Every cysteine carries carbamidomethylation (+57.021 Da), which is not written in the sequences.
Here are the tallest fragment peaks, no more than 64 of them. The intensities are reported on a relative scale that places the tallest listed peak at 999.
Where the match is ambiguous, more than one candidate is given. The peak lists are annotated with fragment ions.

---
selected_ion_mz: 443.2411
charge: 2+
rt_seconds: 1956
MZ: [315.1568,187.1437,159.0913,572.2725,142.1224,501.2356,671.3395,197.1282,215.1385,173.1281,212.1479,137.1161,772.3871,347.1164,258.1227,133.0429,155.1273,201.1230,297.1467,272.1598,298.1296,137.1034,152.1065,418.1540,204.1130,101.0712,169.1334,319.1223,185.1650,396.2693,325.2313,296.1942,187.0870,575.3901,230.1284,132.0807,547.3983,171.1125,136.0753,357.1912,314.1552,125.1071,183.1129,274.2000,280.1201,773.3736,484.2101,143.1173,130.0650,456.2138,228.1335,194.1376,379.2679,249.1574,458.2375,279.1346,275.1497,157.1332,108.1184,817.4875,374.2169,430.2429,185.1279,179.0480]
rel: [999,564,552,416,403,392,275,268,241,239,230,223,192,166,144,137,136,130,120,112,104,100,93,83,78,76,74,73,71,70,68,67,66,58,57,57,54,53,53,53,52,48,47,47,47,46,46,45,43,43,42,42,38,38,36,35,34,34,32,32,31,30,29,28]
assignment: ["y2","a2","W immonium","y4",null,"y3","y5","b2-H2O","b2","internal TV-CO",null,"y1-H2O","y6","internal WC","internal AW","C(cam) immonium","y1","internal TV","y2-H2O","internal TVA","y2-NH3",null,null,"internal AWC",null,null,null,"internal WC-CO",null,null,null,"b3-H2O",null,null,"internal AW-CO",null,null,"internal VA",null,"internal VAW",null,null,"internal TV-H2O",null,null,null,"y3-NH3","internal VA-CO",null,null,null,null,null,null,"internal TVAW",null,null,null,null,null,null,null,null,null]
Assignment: ITVAWCK[Label:13C(6)15N(2)] (confidence 99%)
Modified residues: a heavy SILAC label on K7 | Formula: C34[13C]6H64N8[15N]2O10S | Theoretical neutral mass: 884.4670 Da | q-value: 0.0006 | Neutral mass: 884.468 Da

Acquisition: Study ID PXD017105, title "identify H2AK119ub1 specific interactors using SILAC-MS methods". Species of origin: Homo sapiens. Recorded for this sample: strain: HEK293T; material: nuclear extract pull-down; extract: mononucleosome pull-down, in-gel digest; bait: H2AK119ub1 mononucleosome and unmodified H2A mononucleosome mixed. Digestion protease: trypsin. Run on Q Exactive, fragmented with HCD.